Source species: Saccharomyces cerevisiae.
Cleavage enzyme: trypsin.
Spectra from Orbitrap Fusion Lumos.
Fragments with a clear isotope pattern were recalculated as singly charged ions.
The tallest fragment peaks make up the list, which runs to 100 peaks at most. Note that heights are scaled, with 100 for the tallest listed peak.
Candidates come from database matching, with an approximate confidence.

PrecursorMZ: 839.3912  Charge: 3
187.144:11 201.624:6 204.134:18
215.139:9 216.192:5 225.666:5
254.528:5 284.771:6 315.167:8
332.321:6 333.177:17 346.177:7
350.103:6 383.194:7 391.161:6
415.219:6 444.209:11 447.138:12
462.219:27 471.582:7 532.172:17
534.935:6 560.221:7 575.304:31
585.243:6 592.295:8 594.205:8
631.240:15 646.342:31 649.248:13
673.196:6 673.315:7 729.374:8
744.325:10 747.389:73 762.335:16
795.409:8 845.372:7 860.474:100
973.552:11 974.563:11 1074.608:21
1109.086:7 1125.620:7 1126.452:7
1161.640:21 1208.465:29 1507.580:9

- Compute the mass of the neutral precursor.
  With 1.00728 as the proton mass, (m/z − 1.00728) × 3 = 2515.152 Da.

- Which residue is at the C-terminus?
  K, that is, lysine.

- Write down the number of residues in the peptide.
  23 amino acid residues.

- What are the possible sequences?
  EASDM(ox)VLTDDDFSTILTAIEEGK
Conf.: almost certain

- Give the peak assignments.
  860.474 → y8
747.389 → y7
646.342 → y6
575.304 → y5
1208.465 → b11
462.219 → y4
1161.640 → y11
1074.608 → y10
204.134 → y2
532.172 → b5-H2O
333.177 → y3
762.335 → b7
631.240 → b6-H2O
649.248 → b6
447.138 → TDDD internal
974.563 → y9 M+1
187.144 → LT-CO internal
973.552 → y9
444.209 → y4-H2O
744.325 → b7-H2O
215.139 → LT internal
315.167 → y3-H2O
729.374 → y7-H2O
845.372 → b8-H2O
350.103 → SDM(ox) internal
415.219 → TAIE internal

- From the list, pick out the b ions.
  b6, b7 and b11.